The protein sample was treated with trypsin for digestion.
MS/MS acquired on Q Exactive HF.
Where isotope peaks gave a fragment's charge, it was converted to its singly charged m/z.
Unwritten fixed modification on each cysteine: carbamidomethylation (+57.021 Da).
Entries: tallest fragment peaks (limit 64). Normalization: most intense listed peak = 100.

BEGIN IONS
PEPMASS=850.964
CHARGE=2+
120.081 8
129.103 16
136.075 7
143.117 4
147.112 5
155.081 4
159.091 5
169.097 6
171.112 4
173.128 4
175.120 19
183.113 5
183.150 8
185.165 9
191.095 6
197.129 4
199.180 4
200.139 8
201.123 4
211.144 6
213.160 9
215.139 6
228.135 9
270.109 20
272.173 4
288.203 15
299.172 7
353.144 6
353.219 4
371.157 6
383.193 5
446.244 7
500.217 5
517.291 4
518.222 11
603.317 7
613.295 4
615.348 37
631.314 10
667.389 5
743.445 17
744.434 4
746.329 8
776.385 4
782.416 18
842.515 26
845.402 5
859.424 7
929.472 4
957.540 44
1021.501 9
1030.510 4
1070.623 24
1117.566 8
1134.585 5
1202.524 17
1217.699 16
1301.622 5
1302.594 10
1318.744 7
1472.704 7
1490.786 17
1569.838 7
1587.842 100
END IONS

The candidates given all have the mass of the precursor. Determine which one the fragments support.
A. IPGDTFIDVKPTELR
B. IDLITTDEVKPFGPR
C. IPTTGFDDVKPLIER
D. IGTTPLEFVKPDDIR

A, IPGDTFIDVKPTELR. Counting the matched b and y ions gives 15 for A, 3 for B, 4 for C and 4 for D.

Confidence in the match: confident, 99%
Explained peaks: y1 at 175.120 | y2 at 288.203 | y5 at 615.348 | y6 at 743.445 | y7 at 842.515 | y8 at 957.540 | y9 at 1070.623 | y10 at 1217.699 | y11 at 1318.744 | y13 at 1490.786 | y14 at 1587.842 | b2 at 211.144 | b4 at 383.193 | b6 at 631.314 | b8 at 859.424 | y14-H2O at 1569.838 | b6-H2O at 613.295 | a2 at 183.150 | a6 at 603.317 | PG internal at 155.081 | PGD internal at 270.109 | PGDT internal at 371.157 | Imm-F at 120.081